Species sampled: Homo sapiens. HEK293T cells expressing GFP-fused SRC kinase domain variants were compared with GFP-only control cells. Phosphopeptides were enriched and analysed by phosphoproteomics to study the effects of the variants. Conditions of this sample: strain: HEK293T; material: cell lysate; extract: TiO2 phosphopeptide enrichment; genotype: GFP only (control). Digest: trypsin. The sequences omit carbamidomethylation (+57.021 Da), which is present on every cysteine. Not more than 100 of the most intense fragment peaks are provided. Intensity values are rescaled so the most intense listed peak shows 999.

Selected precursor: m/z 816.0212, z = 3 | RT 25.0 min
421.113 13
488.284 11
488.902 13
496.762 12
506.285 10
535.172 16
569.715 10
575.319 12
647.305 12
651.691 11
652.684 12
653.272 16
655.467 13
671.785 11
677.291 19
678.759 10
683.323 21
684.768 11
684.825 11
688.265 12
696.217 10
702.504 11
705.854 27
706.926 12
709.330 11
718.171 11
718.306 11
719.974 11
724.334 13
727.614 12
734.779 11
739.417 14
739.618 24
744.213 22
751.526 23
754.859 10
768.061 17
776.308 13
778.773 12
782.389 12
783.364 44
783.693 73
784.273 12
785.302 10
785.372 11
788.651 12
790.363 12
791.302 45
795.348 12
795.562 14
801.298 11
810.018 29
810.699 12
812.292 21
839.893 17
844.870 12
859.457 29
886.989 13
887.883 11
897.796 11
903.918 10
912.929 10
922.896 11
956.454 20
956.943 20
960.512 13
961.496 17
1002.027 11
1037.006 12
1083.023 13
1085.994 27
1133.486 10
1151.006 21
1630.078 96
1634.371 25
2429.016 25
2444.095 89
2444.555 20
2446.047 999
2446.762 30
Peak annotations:
p: 2446.047
p-98(3+) 13C: 783.693
p-98(3+): 783.364
p-18(3+): 810.018
y7: 859.457
y16(2+): 956.454
y14-18(2+): 839.893
b4: 535.172
y8: 960.512
b12-18(2+): 734.779
y4: 488.284
b13-18(2+): 785.302
y15-18(2+): 903.918
y15(2+): 912.929
Best hit: M[+15.9949]EEESQS[+79.9663]QGRDLTLEENQVK, 0.60 / M[+15.9949]EEES[+79.9663]QSQGRDLTLEENQVK, 0.15 / M[+15.9949]EEESQSQGRDLT[+79.9663]LEENQVK, 0.15
These differ only in where the modification sits.
From protein: Structural maintenance of chromosomes protein 1A (SMC1A, Q14683); Location: 354-373; Taxon: Homo sapiens; Neutral mass: 2445.042 Da